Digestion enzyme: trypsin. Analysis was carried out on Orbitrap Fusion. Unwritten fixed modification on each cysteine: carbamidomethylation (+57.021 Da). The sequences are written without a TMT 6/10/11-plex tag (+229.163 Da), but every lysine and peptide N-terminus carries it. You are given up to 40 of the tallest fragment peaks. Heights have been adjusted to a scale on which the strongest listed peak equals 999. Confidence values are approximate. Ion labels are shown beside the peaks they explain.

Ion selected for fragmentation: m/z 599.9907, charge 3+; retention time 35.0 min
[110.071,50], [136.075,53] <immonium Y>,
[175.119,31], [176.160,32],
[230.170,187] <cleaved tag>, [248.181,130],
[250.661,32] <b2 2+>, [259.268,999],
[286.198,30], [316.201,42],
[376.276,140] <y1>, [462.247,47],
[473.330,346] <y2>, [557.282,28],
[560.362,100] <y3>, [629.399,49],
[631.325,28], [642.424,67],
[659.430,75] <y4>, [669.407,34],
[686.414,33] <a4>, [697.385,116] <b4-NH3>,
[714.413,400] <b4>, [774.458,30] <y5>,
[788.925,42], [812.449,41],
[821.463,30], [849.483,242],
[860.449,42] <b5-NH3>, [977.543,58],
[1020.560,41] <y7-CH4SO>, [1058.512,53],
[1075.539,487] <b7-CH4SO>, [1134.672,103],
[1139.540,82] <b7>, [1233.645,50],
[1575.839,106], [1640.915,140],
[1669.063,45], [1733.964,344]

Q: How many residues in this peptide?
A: Its length is 11 residues.

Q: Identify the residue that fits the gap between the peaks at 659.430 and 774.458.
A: The separation is 115.028, consistent with aspartate (D) at residue mass 115.027.

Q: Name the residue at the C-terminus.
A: Lysine [K].

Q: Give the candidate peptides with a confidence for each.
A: NRVDYM[Oxidation]DVSPK - very strong

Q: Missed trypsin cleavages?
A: The peptide has 1, after R2.

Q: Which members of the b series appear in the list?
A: b2, b4 and b7.

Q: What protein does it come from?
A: DNA-directed RNA polymerase subunit beta (rpoB, P37870), residues 606 to 616.

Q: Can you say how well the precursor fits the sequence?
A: m/z (calc) = 599.9905; error = +0.3 ppm.